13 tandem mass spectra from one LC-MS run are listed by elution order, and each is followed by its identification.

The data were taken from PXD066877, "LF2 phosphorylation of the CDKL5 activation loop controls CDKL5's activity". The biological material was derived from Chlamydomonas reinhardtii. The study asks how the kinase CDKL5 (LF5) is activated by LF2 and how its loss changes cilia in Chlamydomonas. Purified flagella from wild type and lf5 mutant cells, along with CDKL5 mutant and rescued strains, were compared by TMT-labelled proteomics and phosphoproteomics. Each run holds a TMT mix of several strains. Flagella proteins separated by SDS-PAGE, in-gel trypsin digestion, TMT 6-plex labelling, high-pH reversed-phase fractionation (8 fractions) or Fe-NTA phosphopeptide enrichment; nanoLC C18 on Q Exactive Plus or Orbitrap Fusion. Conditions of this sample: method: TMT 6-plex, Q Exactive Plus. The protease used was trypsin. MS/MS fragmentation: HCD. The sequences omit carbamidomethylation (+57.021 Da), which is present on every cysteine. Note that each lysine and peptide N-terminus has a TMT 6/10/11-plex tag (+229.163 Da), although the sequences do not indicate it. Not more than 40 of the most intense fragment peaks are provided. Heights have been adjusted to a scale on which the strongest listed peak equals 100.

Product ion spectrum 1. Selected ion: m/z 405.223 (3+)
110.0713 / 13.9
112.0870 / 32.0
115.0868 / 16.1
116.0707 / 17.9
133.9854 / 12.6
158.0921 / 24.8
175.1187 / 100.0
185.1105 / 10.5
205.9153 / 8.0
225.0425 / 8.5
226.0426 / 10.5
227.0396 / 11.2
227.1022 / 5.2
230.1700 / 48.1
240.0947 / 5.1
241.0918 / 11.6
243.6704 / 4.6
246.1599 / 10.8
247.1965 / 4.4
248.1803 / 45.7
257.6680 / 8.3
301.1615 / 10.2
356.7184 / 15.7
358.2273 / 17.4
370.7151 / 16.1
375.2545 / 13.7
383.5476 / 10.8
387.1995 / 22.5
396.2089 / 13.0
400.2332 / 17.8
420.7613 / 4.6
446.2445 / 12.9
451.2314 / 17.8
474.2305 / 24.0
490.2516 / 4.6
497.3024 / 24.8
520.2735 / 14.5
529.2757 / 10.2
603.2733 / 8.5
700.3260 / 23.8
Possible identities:
  QRPESPDR 0.98
Modified residues: only the fixed ones | Bonds covered: 6 of 7
Peak assignments: 112.0870 imm. R-NH3 | 158.0921 y1-NH3 | 175.1187 y1 | 227.1022 internal-PE | 230.1700 whole tag | 257.6680 b2²⁺ | 358.2273 b1 | 370.7151 b4²⁺ | 387.1995 y3 | 474.2305 y4 | 497.3024 b2-NH3 | 520.2735 b7²⁺ | 603.2733 y5 | 700.3260 y6

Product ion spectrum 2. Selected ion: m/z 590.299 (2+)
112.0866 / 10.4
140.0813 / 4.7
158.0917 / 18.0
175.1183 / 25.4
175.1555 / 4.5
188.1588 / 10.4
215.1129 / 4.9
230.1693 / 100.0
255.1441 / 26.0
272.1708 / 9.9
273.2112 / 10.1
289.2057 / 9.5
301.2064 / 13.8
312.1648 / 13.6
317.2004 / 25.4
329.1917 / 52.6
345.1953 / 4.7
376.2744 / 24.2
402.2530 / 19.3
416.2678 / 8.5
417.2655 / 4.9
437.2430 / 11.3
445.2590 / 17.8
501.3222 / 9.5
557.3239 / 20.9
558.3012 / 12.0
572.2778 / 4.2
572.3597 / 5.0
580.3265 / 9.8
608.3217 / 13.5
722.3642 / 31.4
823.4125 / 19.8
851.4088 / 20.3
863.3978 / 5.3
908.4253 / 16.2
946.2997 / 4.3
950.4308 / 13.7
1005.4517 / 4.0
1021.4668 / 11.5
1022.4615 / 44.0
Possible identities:
  SQYNEGPR 0.99
Modified residues: only the fixed ones | Bonds covered: 7 of 7 | From protein: 60S ribosomal protein L7a (CHLRE_12g529651v5, A0A2K3D4Q4)
Peak assignments: 112.0866 imm. R-NH3 | 158.0917 y1-NH3 | 175.1183 y1 | 230.1693 whole tag | 255.1441 y2-NH3 | 272.1708 y2 | 289.2057 a1 | 312.1648 y3-NH3 | 317.2004 b1 | 329.1917 y3 | 417.2655 a2 | 445.2590 b2 | 572.2778 y5 | 580.3265 a3 | 608.3217 b3 | 722.3642 b4 | 823.4125 a5 | 851.4088 b5 | 863.3978 y7 | 908.4253 b6

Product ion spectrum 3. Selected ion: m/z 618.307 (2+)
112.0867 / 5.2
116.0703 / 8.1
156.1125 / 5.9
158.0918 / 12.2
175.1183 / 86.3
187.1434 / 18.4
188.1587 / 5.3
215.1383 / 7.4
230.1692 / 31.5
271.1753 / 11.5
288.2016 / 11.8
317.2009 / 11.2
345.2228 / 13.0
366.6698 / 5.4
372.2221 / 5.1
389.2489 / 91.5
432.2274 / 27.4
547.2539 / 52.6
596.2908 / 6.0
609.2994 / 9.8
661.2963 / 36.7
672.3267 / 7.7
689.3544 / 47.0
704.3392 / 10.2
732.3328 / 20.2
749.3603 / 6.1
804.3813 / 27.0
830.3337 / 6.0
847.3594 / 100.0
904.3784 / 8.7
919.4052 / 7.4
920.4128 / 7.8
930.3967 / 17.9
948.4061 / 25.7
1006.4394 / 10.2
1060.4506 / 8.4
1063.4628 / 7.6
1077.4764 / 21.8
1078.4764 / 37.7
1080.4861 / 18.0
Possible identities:
  SDDNADTIR 0.99
Modified residues: only the fixed ones | Bonds covered: 8 of 8
Peak assignments: 112.0867 imm. R-NH3 | 158.0918 y1-NH3 | 175.1183 y1 | 187.1434 internal-TI-CO | 215.1383 internal-TI | 230.1692 whole tag | 271.1753 y2-NH3 | 288.2016 y2 | 317.2009 b1 | 372.2221 y3-NH3 | 389.2489 y3 | 432.2274 b2 | 547.2539 b3 | 609.2994 prec-H2O²⁺ | 661.2963 b4 | 672.3267 y6-NH3 | 689.3544 y6 | 704.3392 a5 | 732.3328 b5 | 804.3813 y7 | 830.3337 b6-NH3 | 847.3594 b6 | 919.4052 y8 | 920.4128 a7 | 930.3967 b7-H2O | 948.4061 b7

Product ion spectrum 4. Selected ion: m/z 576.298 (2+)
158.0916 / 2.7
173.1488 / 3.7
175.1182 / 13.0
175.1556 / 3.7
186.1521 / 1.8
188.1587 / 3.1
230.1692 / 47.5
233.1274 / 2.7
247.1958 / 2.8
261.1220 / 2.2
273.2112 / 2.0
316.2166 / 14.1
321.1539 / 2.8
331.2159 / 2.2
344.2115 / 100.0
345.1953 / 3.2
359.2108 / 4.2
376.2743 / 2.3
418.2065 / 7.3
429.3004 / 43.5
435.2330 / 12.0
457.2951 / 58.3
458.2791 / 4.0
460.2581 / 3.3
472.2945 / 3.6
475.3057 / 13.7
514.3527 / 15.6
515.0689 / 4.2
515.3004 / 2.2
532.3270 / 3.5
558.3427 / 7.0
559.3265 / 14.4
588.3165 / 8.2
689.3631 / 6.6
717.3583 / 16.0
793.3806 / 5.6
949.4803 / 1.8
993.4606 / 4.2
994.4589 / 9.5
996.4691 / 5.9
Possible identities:
  ETQEPYR 0.99
Modified residues: only the fixed ones | Bonds covered: 5 of 6 | From protein: Parkin-co-regulated gene product (PACRG, B1B601)
Peak assignments: 158.0916 y1-NH3 | 175.1182 y1 | 230.1692 whole tag | 321.1539 y2-NH3 | 331.2159 a1 | 359.2108 b1 | 418.2065 y3-NH3 | 435.2330 y3 | 460.2581 b2 | 588.3165 b3 | 689.3631 a4 | 717.3583 b4 | 793.3806 y6

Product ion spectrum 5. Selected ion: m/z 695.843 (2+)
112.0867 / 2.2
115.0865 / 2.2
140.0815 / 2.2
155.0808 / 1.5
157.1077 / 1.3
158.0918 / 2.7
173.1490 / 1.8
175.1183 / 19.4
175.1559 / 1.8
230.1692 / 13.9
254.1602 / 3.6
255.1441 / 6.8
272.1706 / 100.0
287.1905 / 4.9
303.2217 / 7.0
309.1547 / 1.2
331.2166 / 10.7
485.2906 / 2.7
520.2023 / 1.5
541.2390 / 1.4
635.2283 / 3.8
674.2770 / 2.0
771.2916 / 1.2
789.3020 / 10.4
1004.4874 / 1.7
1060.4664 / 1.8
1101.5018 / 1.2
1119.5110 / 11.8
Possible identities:
  TPGPGSYDDPR 0.99
Modified residues: only the fixed ones | Bonds covered: 5 of 10 | From protein: Uncharacterized protein (CHLRE_09g415650v5, A0A2K3DFZ1)
Peak assignments: 112.0867 imm. R-NH3 | 155.0808 internal-PG | 157.1077 y1-H2O | 158.0918 y1-NH3 | 175.1183 y1 | 230.1692 whole tag | 254.1602 y2-H2O | 255.1441 y2-NH3 | 272.1706 y2 | 303.2217 a1 | 309.1547 internal-PGPG | 331.2166 b1 | 485.2906 b3 | 520.2023 internal-PGSYD | 635.2283 internal-PGSYDD | 1004.4874 b8 | 1060.4664 y10 | 1101.5018 b9-H2O | 1119.5110 b9

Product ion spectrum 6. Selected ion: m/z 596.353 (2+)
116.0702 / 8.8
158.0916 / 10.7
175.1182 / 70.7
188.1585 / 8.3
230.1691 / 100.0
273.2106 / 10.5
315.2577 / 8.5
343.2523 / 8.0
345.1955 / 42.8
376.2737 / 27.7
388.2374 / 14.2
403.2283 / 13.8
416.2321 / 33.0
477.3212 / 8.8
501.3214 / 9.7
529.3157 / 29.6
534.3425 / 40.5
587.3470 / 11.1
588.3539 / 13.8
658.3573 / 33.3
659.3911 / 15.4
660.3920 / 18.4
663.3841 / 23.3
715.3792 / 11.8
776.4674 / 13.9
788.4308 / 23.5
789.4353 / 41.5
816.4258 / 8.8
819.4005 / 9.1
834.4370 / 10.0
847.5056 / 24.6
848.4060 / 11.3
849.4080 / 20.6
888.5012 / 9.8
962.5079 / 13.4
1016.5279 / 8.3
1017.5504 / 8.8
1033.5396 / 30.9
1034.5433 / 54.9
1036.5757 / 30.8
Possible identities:
  DALEGTK 0.99
Modified residues: only the fixed ones | Bonds covered: 6 of 6 | From protein: Uncharacterized protein (CHLRE_02g091900v5, A0A2K3E1D8)
Peak assignments: 230.1691 whole tag | 345.1955 b1 | 376.2737 y1 | 388.2374 a2 | 416.2321 b2 | 477.3212 y2 | 501.3214 a3 | 529.3157 b3 | 534.3425 y3 | 587.3470 prec-H2O²⁺ | 658.3573 b4 | 663.3841 y4 | 715.3792 b5 | 776.4674 y5 | 816.4258 b6 | 847.5056 y6
Likely co-fragmented peptide: LSSAAEVER [z=2] - 175.1182 y1 | 403.2283 y3 | 588.3539 b4 | 659.3911 b5 | 788.4308 b6 | 848.4060 y8

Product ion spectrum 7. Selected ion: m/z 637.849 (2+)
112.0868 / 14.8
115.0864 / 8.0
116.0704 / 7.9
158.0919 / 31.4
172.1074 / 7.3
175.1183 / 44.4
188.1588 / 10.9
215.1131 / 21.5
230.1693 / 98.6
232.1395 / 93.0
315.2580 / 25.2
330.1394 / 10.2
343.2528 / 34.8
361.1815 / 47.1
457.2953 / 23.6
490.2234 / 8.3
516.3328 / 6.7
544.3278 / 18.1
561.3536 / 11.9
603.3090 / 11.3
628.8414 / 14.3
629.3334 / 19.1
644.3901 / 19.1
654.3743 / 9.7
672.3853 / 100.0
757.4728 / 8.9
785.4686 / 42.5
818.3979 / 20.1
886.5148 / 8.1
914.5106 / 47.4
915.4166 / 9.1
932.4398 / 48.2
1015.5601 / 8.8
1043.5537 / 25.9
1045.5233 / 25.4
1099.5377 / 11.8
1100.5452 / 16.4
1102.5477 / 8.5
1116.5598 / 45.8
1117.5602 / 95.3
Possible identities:
  LNSQIEEGR 0.99
Modified residues: only the fixed ones | Bonds covered: 8 of 8
Peak assignments: 112.0868 imm. R-NH3 | 158.0919 y1-NH3 | 175.1183 y1 | 215.1131 y2-NH3 | 230.1693 whole tag | 232.1395 y2 | 315.2580 a1 | 330.1394 internal-NSQ | 343.2528 b1 | 361.1815 y3 | 457.2953 b2 | 490.2234 y4 | 516.3328 a3 | 544.3278 b3 | 603.3090 y5 | 628.8414 prec-H2O²⁺ | 629.3334 prec-NH3²⁺ | 644.3901 a4 | 654.3743 b4-H2O | 672.3853 b4 | 757.4728 a5 | 785.4686 b5 | 818.3979 y7 | 886.5148 a6 | 914.5106 b6 | 915.4166 y8-NH3 | 932.4398 y8 | 1015.5601 a7 | 1043.5537 b7

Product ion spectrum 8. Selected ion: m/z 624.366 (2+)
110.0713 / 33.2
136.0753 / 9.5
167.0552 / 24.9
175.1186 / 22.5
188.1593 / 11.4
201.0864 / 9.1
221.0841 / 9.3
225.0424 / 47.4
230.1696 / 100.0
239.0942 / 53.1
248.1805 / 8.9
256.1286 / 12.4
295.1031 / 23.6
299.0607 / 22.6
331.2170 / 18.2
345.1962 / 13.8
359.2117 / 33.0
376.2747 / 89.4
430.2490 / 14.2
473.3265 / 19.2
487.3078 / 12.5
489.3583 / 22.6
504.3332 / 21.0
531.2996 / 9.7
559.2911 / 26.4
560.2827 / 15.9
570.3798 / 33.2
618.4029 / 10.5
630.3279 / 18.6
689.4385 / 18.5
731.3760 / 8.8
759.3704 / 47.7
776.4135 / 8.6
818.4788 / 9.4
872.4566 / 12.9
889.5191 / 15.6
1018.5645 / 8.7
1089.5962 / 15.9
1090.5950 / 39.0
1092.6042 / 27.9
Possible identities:
  EAEAELK 0.99
Modified residues: only the fixed ones | Bonds covered: 6 of 6
Peak assignments: 230.1696 whole tag | 331.2170 a1 | 359.2117 b1 | 376.2747 y1 | 430.2490 b2 | 489.3583 y2 | 531.2996 a3 | 559.2911 b3 | 618.4029 y3 | 630.3279 b4 | 689.4385 y4 | 731.3760 a5 | 759.3704 b5 | 818.4788 y5 | 872.4566 b6 | 889.5191 y6

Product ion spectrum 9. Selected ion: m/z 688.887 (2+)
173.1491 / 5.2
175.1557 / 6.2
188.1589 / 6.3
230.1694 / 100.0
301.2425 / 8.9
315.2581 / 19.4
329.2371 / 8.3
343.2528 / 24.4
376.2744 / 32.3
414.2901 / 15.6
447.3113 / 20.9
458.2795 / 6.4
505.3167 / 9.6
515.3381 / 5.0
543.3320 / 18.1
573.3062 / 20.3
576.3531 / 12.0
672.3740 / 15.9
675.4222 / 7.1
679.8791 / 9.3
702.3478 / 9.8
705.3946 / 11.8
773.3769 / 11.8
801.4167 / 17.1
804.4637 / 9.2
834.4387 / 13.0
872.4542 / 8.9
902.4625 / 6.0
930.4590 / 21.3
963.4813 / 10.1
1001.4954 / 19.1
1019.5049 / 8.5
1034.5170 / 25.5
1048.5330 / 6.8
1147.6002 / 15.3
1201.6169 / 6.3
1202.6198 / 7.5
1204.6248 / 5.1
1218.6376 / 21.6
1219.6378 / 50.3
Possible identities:
  LAEEEEAK 0.99
Modified residues: only the fixed ones | Bonds covered: 7 of 7 | From protein: PF6 protein (CHLRE_10g434400v5, Q9ATK5)
Peak assignments: 230.1694 whole tag | 315.2581 a1 | 343.2528 b1 | 376.2744 y1 | 414.2901 b2 | 447.3113 y2 | 515.3381 a3 | 543.3320 b3 | 576.3531 y3 | 672.3740 b4 | 679.8791 prec-H2O²⁺ | 705.3946 y4 | 801.4167 b5 | 834.4387 y5 | 902.4625 a6 | 930.4590 b6 | 963.4813 y6 | 1001.4954 b7 | 1034.5170 y7
Likely co-fragmented peptide: VEDEAVEK [z=2] - 458.2795 b2 | 505.3167 y2 | 573.3062 b3 | 675.4222 y4 | 702.3478 b4 | 804.4637 y5 | 872.4542 b6 | 1048.5330 y7

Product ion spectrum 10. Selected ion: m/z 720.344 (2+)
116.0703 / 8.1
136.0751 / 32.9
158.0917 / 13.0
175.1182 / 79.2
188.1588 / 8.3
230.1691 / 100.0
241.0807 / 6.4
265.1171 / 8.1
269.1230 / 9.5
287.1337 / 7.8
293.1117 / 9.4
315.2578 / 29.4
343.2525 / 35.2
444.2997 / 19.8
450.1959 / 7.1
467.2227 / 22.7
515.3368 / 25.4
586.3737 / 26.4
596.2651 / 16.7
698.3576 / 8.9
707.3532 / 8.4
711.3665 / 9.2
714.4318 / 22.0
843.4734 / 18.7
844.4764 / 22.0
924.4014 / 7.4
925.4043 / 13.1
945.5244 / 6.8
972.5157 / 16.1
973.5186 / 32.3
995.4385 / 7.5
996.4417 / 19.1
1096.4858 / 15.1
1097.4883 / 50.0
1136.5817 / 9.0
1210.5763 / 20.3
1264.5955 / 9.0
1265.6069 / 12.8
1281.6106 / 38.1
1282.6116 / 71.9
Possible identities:
  YEGQWEENR 0.90
Modified residues: only the fixed ones | Bonds covered: 2 of 8 | From protein: Central apparatus associated protein C1a-18 (CHLRE_17g729850v5, Q45QX6)
Peak assignments: 136.0751 imm. Y | 158.0917 y1-NH3 | 175.1182 y1 | 230.1691 whole tag | 265.1171 y4-H2O²⁺ | 707.3532 b4
Likely co-fragmented peptide: LTAAQEEYER [z=2] - 444.2997 b2 | 467.2227 y3 | 515.3368 b3 | 586.3737 b4 | 596.2651 y4 | 714.4318 b5 | 843.4734 b6 | 924.4014 y7 | 972.5157 b7 | 995.4385 y8 | 1096.4858 y9

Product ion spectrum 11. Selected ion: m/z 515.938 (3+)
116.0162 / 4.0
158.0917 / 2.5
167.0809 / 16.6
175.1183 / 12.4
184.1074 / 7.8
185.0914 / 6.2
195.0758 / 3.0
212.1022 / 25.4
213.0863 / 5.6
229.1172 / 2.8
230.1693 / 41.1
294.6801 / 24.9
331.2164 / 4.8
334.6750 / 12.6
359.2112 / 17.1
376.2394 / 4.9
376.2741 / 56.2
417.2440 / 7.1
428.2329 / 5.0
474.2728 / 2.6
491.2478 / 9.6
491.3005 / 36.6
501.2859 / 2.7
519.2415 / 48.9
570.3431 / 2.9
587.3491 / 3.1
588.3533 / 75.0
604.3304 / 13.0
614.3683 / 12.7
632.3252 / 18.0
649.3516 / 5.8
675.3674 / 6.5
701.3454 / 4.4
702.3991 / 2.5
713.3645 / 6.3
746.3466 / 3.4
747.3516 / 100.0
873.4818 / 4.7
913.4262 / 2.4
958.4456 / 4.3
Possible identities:
  ECLDPNPDK 0.99
Modified residues: only the fixed ones | Bonds covered: 8 of 8 | From protein: non-specific serine/threonine protein kinase (CHLRE_12g560350v5, A0A2K3D5H6)
Peak assignments: 184.1074 internal-PN-CO | 185.0914 internal-DP-CO | 212.1022 internal-PN | 213.0863 internal-DP | 229.1172 internal-LD | 230.1693 whole tag | 294.6801 y3²⁺ | 331.2164 a1 | 359.2112 b1 | 376.2741 y1 | 474.2728 y2-NH3 | 491.2478 a2 | 491.3005 y2 | 519.2415 b2 | 570.3431 y3-H2O | 588.3533 y3 | 604.3304 a3 | 632.3252 b3 | 702.3991 y4 | 747.3516 b4 | 958.4456 b6

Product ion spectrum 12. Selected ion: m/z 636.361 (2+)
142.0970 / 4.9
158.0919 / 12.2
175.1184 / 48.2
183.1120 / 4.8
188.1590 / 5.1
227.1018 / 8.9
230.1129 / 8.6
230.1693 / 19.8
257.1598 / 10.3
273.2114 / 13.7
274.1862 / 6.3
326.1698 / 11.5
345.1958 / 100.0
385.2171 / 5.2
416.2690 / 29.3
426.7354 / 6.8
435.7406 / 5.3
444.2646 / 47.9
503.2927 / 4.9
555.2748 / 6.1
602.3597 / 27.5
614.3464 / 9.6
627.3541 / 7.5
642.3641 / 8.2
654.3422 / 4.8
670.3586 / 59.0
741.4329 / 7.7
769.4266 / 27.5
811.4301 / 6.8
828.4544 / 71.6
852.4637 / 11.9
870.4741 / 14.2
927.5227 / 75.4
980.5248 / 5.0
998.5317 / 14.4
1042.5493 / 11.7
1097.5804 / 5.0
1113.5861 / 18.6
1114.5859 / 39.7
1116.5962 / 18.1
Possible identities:
  DVPEVTQVR 0.99
Modified residues: only the fixed ones | Bonds covered: 7 of 8 | From protein: Uncharacterized protein (CHLRE_01g032150v5, A0A2K3E6T1)
Peak assignments: 158.0919 y1-NH3 | 175.1184 y1 | 227.1018 internal-PE | 230.1129 internal-TQ | 230.1693 whole tag | 257.1598 y2-NH3 | 274.1862 y2 | 326.1698 internal-VPE | 345.1958 b1 | 385.2171 y3-NH3 | 416.2690 a2 | 444.2646 b2 | 503.2927 y4 | 555.2748 internal-PEVTQ | 602.3597 y5 | 627.3541 prec-H2O²⁺ | 642.3641 a4 | 654.3422 internal-PEVTQV | 670.3586 b4 | 741.4329 a5 | 769.4266 b5 | 811.4301 y7-NH3 | 828.4544 y7 | 852.4637 b6-H2O | 870.4741 b6 | 927.5227 y8 | 980.5248 b7-H2O | 998.5317 b7

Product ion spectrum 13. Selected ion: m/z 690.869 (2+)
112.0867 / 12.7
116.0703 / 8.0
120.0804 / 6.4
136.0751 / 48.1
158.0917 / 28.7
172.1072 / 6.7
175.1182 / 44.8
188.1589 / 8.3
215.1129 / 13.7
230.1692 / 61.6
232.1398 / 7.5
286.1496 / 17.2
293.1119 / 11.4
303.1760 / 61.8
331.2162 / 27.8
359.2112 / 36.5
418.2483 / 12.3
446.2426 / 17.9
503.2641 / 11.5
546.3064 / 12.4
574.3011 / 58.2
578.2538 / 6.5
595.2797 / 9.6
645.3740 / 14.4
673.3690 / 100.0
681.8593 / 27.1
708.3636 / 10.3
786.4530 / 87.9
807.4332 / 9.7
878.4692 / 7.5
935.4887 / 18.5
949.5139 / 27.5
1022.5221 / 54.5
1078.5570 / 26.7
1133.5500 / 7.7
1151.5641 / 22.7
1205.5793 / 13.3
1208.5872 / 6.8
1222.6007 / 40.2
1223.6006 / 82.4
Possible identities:
  ESGAVLYEAGR 0.99
Modified residues: only the fixed ones | Bonds covered: 10 of 10 | From protein: Cilia- and flagella-associated protein 61 (CFAP61, A8IF44)
Peak assignments: 112.0867 imm. R-NH3 | 136.0751 imm. Y | 158.0917 y1-NH3 | 175.1182 y1 | 215.1129 y2-NH3 | 230.1692 whole tag | 232.1398 y2 | 286.1496 y3-NH3 | 293.1119 internal-YE | 303.1760 y3 | 331.2162 a1 | 359.2112 b1 | 418.2483 a2 | 446.2426 b2 | 503.2641 b3 | 546.3064 a4 | 574.3011 b4 | 578.2538 y5-NH3 | 595.2797 y5 | 645.3740 a5 | 673.3690 b5 | 681.8593 prec-H2O²⁺ | 708.3636 y6 | 786.4530 b6 | 807.4332 y7 | 878.4692 y8 | 935.4887 y9 | 949.5139 b7 | 1022.5221 y10 | 1078.5570 b8